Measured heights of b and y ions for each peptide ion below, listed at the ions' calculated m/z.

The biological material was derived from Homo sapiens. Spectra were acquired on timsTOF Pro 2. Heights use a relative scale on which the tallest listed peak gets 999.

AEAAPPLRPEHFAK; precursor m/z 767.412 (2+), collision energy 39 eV
272.124 | 809 = b3;
343.161 | 816 = b4;
365.218 | 974 = y3;
728.373 | 828 = y6;
806.452 | 999 = b8;
1191.663 | 430 = y10

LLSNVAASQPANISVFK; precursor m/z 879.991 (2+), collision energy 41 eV
294.181 | 447 = y2;
314.207 | 515 = b3;
393.250 | 503 = y3;
428.250 | 604 = b4;
480.282 | 999 = y4;
527.319 | 716 = b5;
593.366 | 257 = y5;
598.356 | 451 = b6;
669.393 | 447 = b7;
707.409 | 391 = y6;
756.425 | 350 = b8;
778.446 | 283 = y7;
875.499 | 980 = y8;
884.484 | 813 = b9;
1003.557 | 179 = y9;
1052.573 | 496 = b11;
1090.589 | 339 = y10;
1161.626 | 365 = y11;
1232.663 | 313 = y12

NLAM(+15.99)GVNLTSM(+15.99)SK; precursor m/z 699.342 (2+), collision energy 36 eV
228.134 | 679 = b2;
299.171 | 999 = b3;
381.180 | 688 = y3;
446.207 | 599 = b4;
468.212 | 419 = y4;
503.228 | 653 = b5;
569.260 | 963 = y5;
602.297 | 432 = b6;
682.344 | 414 = y6;
716.340 | 468 = b7;
796.387 | 612 = y7;
829.424 | 437 = b8;
895.455 | 643 = y8;
952.477 | 356 = y9;
1099.512 | 562 = y10;
1170.549 | 338 = y11

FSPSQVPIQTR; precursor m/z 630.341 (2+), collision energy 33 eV
235.108 | 130 = b2;
332.160 | 79 = b3;
404.225 | 89 = y3;
517.309 | 51 = y4;
547.251 | 52 = b5;
614.362 | 999 = y5;
646.320 | 245 = b6;
713.430 | 221 = y6;
841.489 | 92 = y7;
856.456 | 113 = b8;
928.521 | 69 = y8;
984.515 | 43 = b9;
1025.574 | 97 = y9

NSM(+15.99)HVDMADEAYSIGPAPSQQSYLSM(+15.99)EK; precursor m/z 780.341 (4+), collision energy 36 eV
276.155 | 508 = y2;
393.689 | 772 = y6^2;
509.192 | 789 = b9^2;
510.223 | 549 = y4;
565.263 | 799 = y9^2;
573.713 | 820 = b10^2;
585.245 | 147 = b5;
609.232 | 999 = b11^2;
623.307 | 580 = y5;
657.306 | 656 = y11^2;
700.272 | 375 = b6;
734.279 | 437 = b13^2;
741.351 | 914 = y13^2;
769.861 | 624 = y14^2;
786.370 | 330 = y6;
819.332 | 879 = b15^2;
826.403 | 678 = y15^2;
831.312 | 575 = b7;
873.402 | 513 = y7;
902.349 | 571 = b8;
951.451 | 473 = y17^2;
951.904 | 183 = b18^2;
1001.461 | 522 = y8;
1017.376 | 584 = b9;
1129.519 | 299 = y9;
1146.419 | 352 = b10;
1216.551 | 285 = y10;
1217.456 | 419 = b11;
1538.716 | 424 = y14

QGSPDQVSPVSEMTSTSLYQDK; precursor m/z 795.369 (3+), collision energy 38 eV
390.198 | 147 = y3;
485.199 | 559 = b5;
521.756 | 432 = y9^2;
553.262 | 407 = y4;
587.276 | 465 = y10^2;
613.258 | 318 = b6;
666.346 | 185 = y5;
695.314 | 498 = y12^2;
712.326 | 786 = b7;
753.378 | 570 = y6;
793.374 | 335 = y14^2;
799.358 | 999 = b8;
836.890 | 426 = y15^2;
854.425 | 166 = y7;
886.425 | 526 = y16^2;
896.411 | 260 = b9;
941.457 | 481 = y8;
995.479 | 598 = b10;
1042.505 | 335 = y9;
1128.521 | 185 = y21^2;
1173.546 | 213 = y10;
1211.554 | 169 = b12;
1302.588 | 371 = y11;
1342.594 | 160 = b13;
1389.620 | 459 = y12

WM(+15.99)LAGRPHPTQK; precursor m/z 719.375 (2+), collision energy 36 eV
275.171 | 992 = y2;
334.122 | 908 = b2;
447.206 | 999 = b3;
473.272 | 789 = y4;
518.243 | 335 = b4;
707.383 | 824 = y6;
731.366 | 755 = b6;
920.506 | 831 = y8;
965.477 | 943 = b8;
1104.627 | 713 = y10;
1163.578 | 419 = b10

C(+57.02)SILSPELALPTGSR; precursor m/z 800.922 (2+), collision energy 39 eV
248.070 | 258 = b2;
361.154 | 774 = b3;
474.238 | 572 = b4;
517.273 | 562 = y5;
561.270 | 500 = b5;
630.357 | 417 = y6;
658.323 | 308 = b6;
701.394 | 453 = y7;
787.365 | 519 = b7;
814.478 | 271 = y8;
900.450 | 304 = b8;
943.521 | 261 = y9;
971.487 | 281 = b9;
1040.573 | 999 = y10;
1084.571 | 457 = b10;
1127.605 | 265 = y11;
1240.690 | 132 = y12;
1353.774 | 235 = y13

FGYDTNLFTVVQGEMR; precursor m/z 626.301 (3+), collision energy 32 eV
306.159 | 636 = y2;
435.202 | 615 = y3;
460.237 | 999 = y8^2;
483.187 | 762 = b4;
492.223 | 610 = y4;
584.235 | 715 = b5;
620.282 | 983 = y5;
698.278 | 479 = b6;
719.350 | 704 = y6;
811.362 | 762 = b7;
818.419 | 647 = y7;
919.467 | 452 = y8;
1059.478 | 310 = b9;
1066.535 | 678 = y9;
1158.547 | 615 = b10